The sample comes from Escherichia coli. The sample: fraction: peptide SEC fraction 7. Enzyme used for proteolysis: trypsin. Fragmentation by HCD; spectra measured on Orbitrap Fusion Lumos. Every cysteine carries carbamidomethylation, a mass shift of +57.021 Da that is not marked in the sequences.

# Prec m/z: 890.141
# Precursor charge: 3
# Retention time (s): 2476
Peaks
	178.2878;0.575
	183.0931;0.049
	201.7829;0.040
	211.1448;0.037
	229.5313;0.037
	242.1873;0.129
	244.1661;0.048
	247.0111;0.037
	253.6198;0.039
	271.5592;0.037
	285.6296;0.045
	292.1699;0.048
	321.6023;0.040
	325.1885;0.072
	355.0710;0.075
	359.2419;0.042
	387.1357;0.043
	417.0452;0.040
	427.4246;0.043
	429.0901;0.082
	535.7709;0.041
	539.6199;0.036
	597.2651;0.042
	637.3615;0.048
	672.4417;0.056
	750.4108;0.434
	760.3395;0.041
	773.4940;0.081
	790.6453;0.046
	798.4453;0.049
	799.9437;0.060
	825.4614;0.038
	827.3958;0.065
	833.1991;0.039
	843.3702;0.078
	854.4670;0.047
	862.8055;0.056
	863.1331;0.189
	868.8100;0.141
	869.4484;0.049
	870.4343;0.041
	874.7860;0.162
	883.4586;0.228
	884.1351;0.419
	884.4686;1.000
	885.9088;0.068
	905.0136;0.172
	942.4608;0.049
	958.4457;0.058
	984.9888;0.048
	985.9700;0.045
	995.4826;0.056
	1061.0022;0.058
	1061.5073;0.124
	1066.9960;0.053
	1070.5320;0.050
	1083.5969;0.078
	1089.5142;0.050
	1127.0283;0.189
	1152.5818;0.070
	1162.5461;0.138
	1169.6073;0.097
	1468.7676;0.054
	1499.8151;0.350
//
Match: QM[+15.9949]QVGGKDPLVPEE[+14.0157]NDKTTVIALR 0.20; or QM[+15.9949]QVGGKDPLVPEEND[+14.0157]KTTVIALR 0.10
Localization is not certain.
Measured neutral mass: 2667.401 Da
Annotated peaks under the best match: [(211.1448, "PL internal"), (359.2419, "y3"), (387.1357, "b3-NH3"), (535.7709, "b10²⁺"), (637.3615, "y11²⁺"), (672.4417, "y6"), (750.4108, "y13²⁺"), (773.4940, "y7"), (798.4453, "y22³⁺"), (799.9437, "y14²⁺"), (843.3702, "b8-NH3"), (868.8100, "precursor-CH4SO³⁺"), (884.1351, "precursor-H2O³⁺"), (884.4686, "precursor-NH3³⁺"), (905.0136, "y16²⁺"), (1070.5320, "b10"), (1083.5969, "y20²⁺"), (1152.5818, "b11-NH3"), (1169.6073, "b11"), (1499.8151, "y13")]